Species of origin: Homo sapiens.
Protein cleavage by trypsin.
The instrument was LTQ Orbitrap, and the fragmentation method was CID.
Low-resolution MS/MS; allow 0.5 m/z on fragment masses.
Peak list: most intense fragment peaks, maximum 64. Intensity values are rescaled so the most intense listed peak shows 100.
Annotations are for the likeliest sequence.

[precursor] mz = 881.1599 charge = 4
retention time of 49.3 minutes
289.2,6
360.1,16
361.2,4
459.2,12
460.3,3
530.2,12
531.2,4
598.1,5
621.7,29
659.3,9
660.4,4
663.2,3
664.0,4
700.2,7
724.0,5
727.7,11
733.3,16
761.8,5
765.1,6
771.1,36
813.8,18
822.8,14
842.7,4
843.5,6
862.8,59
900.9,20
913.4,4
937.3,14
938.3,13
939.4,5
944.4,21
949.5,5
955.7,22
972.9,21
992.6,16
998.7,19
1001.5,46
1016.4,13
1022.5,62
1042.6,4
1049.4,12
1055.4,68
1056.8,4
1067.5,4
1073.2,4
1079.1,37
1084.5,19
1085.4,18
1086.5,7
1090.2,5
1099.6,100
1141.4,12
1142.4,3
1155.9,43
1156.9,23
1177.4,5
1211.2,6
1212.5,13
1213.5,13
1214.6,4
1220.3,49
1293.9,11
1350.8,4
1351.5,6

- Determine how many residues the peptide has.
  Its length is 31 residues.

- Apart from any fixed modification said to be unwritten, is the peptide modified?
  Yes, it carries a TMT 6/10/11-plex tag on the N-terminus.

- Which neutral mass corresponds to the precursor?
  It is 3520.610 Da, since (m/z − 1.00728) × 4 gives that value.

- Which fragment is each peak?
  {"289.2": "y2", "360.1": "y3", "361.2": "y3+i", "459.2": "y4", "460.3": "y4+i", "530.2": "y5", "531.2": "y5+i", "659.3": "y6", "660.4": "y6+i", "663.2": "y11(2+)", "842.7": "b14(2+)", "913.4": "b7", "937.3": "y8", "944.4": "b16(2+)", "972.9": "b17(2+)", "1042.6": "b8", "1049.4": "b19(2+)", "1055.4": "y19(2+)", "1067.5": "y9-NH3", "1084.5": "y9", "1141.4": "y21(2+)", "1155.9": "b21(2+)", "1212.5": "y10", "1350.8": "b24(2+)"}

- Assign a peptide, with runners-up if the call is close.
  1) [+229.1629]-AEPEAGEEQAGDDRDSGGPVLQFDYEAVANR 99%

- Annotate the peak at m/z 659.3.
  m/z 659.3 is y6: the last 6 residues (EAVANR), charge 1+.

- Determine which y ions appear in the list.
  y2, y3, y4, y5, y6, y8, y9, y10, y11, y19 and y21.

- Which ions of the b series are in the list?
  b7, b8, b14, b16, b17, b19, b21 and b24.

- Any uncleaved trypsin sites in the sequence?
  Missed after R14; count 1.